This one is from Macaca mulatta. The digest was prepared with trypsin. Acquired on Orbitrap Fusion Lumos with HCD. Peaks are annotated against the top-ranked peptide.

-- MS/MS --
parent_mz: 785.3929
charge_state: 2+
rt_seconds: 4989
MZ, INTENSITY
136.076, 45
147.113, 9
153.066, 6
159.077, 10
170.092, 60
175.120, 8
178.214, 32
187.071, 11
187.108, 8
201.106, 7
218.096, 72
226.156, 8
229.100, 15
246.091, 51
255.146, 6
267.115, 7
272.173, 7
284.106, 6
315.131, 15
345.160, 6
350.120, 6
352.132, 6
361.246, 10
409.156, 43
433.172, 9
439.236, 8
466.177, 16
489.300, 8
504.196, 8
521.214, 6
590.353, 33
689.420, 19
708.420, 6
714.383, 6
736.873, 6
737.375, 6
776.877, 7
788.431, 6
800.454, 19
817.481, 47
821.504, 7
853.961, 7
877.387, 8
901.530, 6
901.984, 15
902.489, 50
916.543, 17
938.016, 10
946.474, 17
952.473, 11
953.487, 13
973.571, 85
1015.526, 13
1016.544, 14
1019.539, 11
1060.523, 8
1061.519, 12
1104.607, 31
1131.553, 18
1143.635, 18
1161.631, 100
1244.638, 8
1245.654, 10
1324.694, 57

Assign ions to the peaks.
y1+ = 147.113; y3+ = 361.246; y4+ = 489.300; y5+ = 590.353; y6+ = 689.420; y7+ = 817.481; y8+ = 916.543; y9+ = 973.571; y10+ = 1104.607; y11+ = 1161.631; y12+ = 1324.694; b2+ = 246.091; b3+ = 409.156; b4+ = 466.177; y7-NH3+ = 800.454; a2+ = 218.096; precursor-NH3++ = 776.877; internal GMGV = 345.160; internal MYG = 352.132; imm Y = 136.076

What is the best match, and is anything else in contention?
1. NMYGMGVQVTQTLK (0.99)